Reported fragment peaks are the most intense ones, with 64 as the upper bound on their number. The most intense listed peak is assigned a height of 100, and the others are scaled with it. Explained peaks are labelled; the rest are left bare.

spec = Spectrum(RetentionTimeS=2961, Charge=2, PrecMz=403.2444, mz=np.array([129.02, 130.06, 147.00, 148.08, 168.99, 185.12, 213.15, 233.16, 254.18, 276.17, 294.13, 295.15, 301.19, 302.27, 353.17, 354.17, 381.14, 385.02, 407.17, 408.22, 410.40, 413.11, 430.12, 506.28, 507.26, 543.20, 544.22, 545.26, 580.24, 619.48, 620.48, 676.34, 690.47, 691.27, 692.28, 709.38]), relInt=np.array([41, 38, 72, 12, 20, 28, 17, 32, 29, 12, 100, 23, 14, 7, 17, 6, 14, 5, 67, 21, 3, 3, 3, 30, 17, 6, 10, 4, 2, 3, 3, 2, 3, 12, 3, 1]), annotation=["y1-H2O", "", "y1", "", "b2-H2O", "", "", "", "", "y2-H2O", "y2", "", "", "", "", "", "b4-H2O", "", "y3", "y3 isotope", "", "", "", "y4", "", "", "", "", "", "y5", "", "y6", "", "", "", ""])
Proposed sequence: EGIVLFK 99%
Molecular formula: C39H64N8O10
Monoisotopic mass: 804.4745 Da
Mass error: -0.4 ppm
Matched intensity: 56%
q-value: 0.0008
Measured neutral mass: 804.474 Da
Order not fixed by the main ion series: none

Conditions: The sample was obtained from Xenopus laevis. Sample conditions: material: egg extract; extract: biotinylated H3.3 N-terminal tail peptide pull-down, streptavidin beads. Cleavage enzyme: trypsin. The spectra come from Orbitrap Fusion, and fragmentation was by HCD. MS2 resolution: low (0.5 m/z tolerance).